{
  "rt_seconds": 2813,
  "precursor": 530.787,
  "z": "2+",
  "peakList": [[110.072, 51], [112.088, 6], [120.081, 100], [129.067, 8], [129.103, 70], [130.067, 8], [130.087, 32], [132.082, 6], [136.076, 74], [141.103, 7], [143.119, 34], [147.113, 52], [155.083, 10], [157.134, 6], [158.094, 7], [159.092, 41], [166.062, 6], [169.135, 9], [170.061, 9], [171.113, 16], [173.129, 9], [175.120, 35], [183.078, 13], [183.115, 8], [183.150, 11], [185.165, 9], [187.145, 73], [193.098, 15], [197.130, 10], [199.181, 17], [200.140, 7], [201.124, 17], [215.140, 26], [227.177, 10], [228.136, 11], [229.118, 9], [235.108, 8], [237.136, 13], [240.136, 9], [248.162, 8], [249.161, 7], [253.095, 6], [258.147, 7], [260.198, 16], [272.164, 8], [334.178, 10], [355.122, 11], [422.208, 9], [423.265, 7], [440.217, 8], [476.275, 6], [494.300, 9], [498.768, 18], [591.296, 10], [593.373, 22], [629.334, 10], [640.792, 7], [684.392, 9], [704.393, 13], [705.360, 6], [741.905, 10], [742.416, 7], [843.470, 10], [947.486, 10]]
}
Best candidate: LGWIDESIK
Match probability: 0.99
Formula: C49H77N11O15
Theoretical neutral mass: 1059.5601 Da
Share of listed intensity explained: 27%
Fragment ions:
m/z 129.10: y1-H2O
m/z 130.09: y1-NH3
m/z 143.12: a2
m/z 147.11: y1
m/z 159.09: immonium W
m/z 171.11: b2
m/z 260.20: y2
m/z 476.28: y4
m/z 591.30: y5
m/z 704.39: y6
m/z 947.49: y8

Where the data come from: For digestion, trypsin was used. The technique used to fragment the peptides was HCD.